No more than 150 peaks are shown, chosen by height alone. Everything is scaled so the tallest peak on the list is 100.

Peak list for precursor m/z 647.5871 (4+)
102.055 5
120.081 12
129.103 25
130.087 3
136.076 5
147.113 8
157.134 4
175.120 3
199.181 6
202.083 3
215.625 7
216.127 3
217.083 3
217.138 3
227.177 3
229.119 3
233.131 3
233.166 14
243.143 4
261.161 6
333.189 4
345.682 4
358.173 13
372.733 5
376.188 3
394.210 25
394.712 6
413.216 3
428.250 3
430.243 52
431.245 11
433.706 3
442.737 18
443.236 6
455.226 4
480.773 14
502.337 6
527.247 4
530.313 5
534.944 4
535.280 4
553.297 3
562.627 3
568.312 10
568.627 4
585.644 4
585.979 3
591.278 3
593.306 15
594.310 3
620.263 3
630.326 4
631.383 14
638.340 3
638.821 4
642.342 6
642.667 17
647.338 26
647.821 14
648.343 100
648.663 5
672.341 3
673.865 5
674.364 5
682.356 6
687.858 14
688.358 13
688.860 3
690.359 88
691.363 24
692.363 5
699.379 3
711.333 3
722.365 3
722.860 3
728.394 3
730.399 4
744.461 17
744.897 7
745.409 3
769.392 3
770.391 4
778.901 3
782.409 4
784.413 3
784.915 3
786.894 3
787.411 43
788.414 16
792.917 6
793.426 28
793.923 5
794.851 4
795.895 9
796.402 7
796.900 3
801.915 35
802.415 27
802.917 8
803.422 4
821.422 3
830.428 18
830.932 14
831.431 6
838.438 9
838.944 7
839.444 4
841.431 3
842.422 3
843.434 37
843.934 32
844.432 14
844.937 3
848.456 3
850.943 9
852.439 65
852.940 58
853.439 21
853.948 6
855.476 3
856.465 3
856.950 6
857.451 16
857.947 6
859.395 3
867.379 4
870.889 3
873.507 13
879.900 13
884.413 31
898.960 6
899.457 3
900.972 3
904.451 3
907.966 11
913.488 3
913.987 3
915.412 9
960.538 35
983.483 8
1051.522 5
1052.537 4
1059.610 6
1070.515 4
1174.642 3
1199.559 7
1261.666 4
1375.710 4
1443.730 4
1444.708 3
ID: FLDDEKRPPYIIDTPPPYPTGR, secure
Elemental formula: C120H179N29O35 | Intensity explained: 51% | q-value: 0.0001 | Source protein: Valine--tRNA ligase (valS, Q6LZP0) | Organism: Methanococcus maripaludis | Observed mass: 2586.319 Da
Matched peaks:
175.120 y(1)
333.189 y(3)
430.243 y(4)
215.625 y(4)^2+
593.306 y(5)
690.359 y(6)
345.682 y(6)^2+
787.411 y(7)
394.210 y(7)^2+
442.737 y(8)^2+
261.161 b(2)
376.188 b(3)
620.263 b(5)
904.451 b(7)
687.858 b(11)^2+
801.915 b(13)^2+
534.944 b(13)^3+
852.439 b(14)^2+
568.627 b(14)^3+
900.972 b(15)^2+
413.216 y(4)-17
770.391 y(7)-17
784.915 y(14)-18^2+
358.173 b(3)-18
792.917 b(13)-18^2+
843.434 b(14)-18^2+
233.166 a(2)
199.181 II-28 internal
217.083 DT internal
227.177 II internal
229.119 LD internal
102.055 immonium E
120.081 immonium F
136.076 immonium Y
216.127 y(4)^2+ isotope
394.712 y(7)^2+ isotope
431.245 y(4) isotope
443.236 y(8)^2+ isotope
535.280 b(13)^3+ isotope
594.310 y(5) isotope
688.358 b(11)^2+ isotope
688.860 b(11)^2+ 2nd isotope
691.363 y(6) isotope
692.363 y(6) 2nd isotope
788.414 y(7) isotope
802.415 b(13)^2+ isotope
802.917 b(13)^2+ 2nd isotope
803.422 b(13)^2+ 3rd isotope
843.934 b(14)-18^2+ isotope
844.432 b(14)-18^2+ 2nd isotope
844.937 b(14)-18^2+ 3rd isotope
852.940 b(14)^2+ isotope
853.439 b(14)^2+ 2nd isotope
853.948 b(14)^2+ 3rd isotope
Probably mixed in: KNDPLNSDVSEIENKLK/3 at m/z 648.34, with y(1) 147.113, b(4) 455.226, y(4) 502.337, b(5) 568.312, y(5) 631.383, b(6) 682.356, y(6) 744.461, y(7) 873.507, b(8) 884.413, y(8) 960.538, b(9) 983.483, y(9) 1059.610, b(10) 1070.515, y(10) 1174.642, b(11) 1199.559, y(11) 1261.666, y(12) 1375.710

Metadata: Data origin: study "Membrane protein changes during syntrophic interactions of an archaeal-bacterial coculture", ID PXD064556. The study covers Nitratidesulfovibrio vulgaris str. Hildenborough and Methanococcus maripaludis S2. Recorded for this sample: treatment: monoculture; material: whole cells; medium: CCMA medium, anaerobic, 37 °C; time: stationary phase. Digest: trypsin. The mass spectrometer used was Orbitrap Exploris 480, with HCD as the fragmentation method.